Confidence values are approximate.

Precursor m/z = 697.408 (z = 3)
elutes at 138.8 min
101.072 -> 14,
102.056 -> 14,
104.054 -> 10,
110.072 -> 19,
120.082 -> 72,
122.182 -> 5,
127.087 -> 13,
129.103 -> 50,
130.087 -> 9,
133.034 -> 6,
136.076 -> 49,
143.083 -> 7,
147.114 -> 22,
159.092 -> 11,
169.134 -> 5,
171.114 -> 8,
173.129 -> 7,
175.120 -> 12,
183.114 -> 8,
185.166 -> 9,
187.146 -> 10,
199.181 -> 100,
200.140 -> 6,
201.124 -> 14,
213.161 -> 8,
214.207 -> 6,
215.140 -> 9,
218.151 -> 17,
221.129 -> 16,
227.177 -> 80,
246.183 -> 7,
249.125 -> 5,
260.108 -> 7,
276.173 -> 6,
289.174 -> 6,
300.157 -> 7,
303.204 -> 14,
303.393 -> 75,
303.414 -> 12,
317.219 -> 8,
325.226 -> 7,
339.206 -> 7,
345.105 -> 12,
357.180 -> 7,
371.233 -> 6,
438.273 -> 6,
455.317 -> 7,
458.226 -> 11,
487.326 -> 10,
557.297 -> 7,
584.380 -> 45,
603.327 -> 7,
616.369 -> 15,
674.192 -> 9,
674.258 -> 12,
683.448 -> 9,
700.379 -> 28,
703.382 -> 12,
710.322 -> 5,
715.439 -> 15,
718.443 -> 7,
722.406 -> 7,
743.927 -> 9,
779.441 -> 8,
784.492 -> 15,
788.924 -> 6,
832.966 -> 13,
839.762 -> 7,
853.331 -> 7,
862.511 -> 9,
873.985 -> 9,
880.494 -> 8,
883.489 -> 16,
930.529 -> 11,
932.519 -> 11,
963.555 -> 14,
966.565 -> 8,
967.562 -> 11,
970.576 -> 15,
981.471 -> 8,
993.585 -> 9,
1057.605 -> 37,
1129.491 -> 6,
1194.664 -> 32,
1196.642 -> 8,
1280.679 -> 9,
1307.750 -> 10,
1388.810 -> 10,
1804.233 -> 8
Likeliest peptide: ILVTAADVIHSWTVPALGVK (0.99)
Molecular formula: C98H160N24O26 | Bonds covered: 12 of 19 | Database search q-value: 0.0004 | Observed mass: 2089.202 Da | Stretches of unproven order: V3-V8, A16-L17
Explained peaks: 110.072 -> immonium H; 129.103 -> y1-18; 130.087 -> y1-17; 147.114 -> y1; 159.092 -> immonium W; 199.181 -> a2; 227.177 -> b2; 246.183 -> y2; 303.204 -> y3; 339.206 -> int PALG; 357.180 -> int AADV; 438.273 -> int PALGV; 487.326 -> y5; 584.380 -> y6; 683.448 -> y7; 784.492 -> y8; 873.985 -> y17-18(2+); 932.519 -> y18(2+); 963.555 -> b19-18(2+); 970.576 -> y9; 1057.605 -> y10; 1194.664 -> y11; 1307.750 -> y12; 1388.810 -> y13-18

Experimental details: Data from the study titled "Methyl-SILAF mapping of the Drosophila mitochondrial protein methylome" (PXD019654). Organism: Drosophila melanogaster. Cleaved with trypsin. Fragmentation by HCD.